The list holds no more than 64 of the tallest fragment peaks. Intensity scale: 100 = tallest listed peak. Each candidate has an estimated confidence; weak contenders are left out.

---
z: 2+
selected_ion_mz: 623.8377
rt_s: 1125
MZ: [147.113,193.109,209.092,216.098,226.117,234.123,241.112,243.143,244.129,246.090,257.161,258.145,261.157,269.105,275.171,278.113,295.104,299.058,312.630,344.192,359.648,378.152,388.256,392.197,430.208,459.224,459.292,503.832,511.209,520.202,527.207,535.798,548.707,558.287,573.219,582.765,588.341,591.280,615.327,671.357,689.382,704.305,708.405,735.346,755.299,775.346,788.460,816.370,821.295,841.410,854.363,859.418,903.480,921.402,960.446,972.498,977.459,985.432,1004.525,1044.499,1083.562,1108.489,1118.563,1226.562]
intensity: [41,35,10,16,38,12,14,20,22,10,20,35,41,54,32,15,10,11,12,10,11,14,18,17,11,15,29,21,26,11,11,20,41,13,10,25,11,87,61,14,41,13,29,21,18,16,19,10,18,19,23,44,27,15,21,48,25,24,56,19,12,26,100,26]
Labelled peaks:
| m/z | ion |
|---|---|
| 1118.563 | y10 |
| 615.327 | parent-NH3++ |
| 1004.525 | y9 |
| 972.498 | b9 |
| 859.418 | b8 |
| 147.113 | y1 |
| 689.382 | y6 |
| 226.117 | b2-NH3 |
| 258.145 | y2-NH3 |
| 275.171 | y2 |
| 459.292 | y4 |
| 903.480 | y8 |
| 243.143 | b2 |
| 257.161 | y2-H2O |
| 841.410 | b8-H2O |
| 788.460 | y7 |
| 388.256 | y3 |
| 216.098 | NT internal |
| 459.224 | b4 |
| 558.287 | b5 |
| 588.341 | y5 |
| 430.208 | b8++ |
| 344.192 | b3 |
Peptide call: KNTDVTEAIQK (0.99)
Chemical formula: C52H91N15O20
Monoisotopic mass: 1245.6565 Da
Precursor mass error: +3.5 ppm
Intensity explained: 45%
Cleavages seen: 10 of 10
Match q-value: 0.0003
Organism: Arabidopsis thaliana
Observed mass: 1245.661 Da
Residues the ladder does not order: none
Probable co-eluting peptide: HMQNPM[+15.9949]VMNK, 2+, precursor 623.28. Ions: y2 261.157, b2 269.105, y3 392.197, b4 511.209, b6 755.299, b7 854.363, y8 977.459, y9 1108.489

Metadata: In terms of species, the sample is from Arabidopsis thaliana. Sample details: strain: PSB-D cell culture; material: cell suspension culture cells. enzyme=trypsin. The mass spectrometer used for acquisition was Q Exactive.